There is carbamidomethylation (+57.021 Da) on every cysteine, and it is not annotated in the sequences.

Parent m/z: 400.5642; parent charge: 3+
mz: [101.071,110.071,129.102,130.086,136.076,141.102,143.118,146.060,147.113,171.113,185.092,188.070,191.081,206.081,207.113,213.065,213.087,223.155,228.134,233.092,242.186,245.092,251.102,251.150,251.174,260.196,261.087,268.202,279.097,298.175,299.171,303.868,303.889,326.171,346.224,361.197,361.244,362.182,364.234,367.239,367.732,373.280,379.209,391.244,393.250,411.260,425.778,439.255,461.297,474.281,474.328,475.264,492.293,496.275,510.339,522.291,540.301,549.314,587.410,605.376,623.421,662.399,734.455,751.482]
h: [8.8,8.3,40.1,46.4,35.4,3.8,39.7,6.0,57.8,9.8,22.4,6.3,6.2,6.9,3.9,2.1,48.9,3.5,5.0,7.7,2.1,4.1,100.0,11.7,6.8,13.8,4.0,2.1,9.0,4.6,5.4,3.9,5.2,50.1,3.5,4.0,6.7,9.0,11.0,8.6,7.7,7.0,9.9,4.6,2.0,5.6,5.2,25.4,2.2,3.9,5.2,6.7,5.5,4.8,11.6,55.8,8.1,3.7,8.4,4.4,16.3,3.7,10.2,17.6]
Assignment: DYAVQIHILK
Confidence: 99%
Could also be: nothing close
PTMs: none; Protein match: Netrin-1 (NTN1, O95631); Location: 494-503; Species: Homo sapiens; Order not shown by the fragments: D1-Y2
Interpreted peaks: 147.113 y1 | 260.196 y2 | 373.280 y3 | 510.339 y4 | 623.421 y5 | 751.482 y6 | 425.778 y7²⁺ | 461.297 y8²⁺ | 279.097 b2 | 129.102 y1-H2O | 130.086 y1-NH3 | 242.186 y2-H2O | 734.455 y6-NH3 | 367.732 y6-NH3²⁺ | 261.087 b2-H2O | 251.102 a2 | 143.118 AV-CO internal | 171.113 AV internal | 223.155 IH-CO internal | 228.134 VQ internal | 251.150 IH internal | 299.171 AVQ internal | 364.234 IHI internal | 379.209 QIH internal | 492.293 QIHI internal | 101.071 imm Q | 110.071 imm H | 136.076 imm Y

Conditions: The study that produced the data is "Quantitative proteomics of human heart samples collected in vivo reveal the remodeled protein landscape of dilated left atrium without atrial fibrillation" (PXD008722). Species sampled: Homo sapiens. Experimental condition: material: right atrium biopsy; clinical group: mitral valve regurgitation; fraction: 10. The protease used was trypsin. Instrument = Q Exactive; fragmentation = HCD.